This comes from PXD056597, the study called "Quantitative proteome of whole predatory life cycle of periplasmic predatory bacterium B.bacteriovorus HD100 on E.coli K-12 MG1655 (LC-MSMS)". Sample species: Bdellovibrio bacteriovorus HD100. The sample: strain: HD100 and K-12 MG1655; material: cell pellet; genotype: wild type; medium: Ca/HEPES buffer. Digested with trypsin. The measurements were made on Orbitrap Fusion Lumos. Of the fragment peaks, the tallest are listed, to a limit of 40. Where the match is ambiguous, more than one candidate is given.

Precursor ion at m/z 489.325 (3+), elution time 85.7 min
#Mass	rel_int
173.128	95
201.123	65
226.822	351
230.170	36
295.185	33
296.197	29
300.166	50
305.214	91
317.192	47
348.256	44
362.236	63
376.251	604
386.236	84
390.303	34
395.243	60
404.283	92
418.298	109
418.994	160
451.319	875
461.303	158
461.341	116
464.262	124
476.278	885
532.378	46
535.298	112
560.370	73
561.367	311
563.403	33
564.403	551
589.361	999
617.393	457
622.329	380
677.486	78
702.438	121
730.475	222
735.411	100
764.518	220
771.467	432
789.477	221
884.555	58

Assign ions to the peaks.
173.128 [internal LS-CO], 201.123 [internal LS], 305.214 [cleaved tag], 362.236 [b1], 451.319 [y1], 476.278 [b2], 561.367 [a3], 564.403 [y2], 589.361 [b3], 677.486 [y3], 764.518 [y4], 771.467 [b5-H2O], 789.477 [b5], 884.555 [b6-H2O]

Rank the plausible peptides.
(tmtpro)-GNILSLIK(tmtpro) - almost certain

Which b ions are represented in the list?
b1, b2, b3 and b5.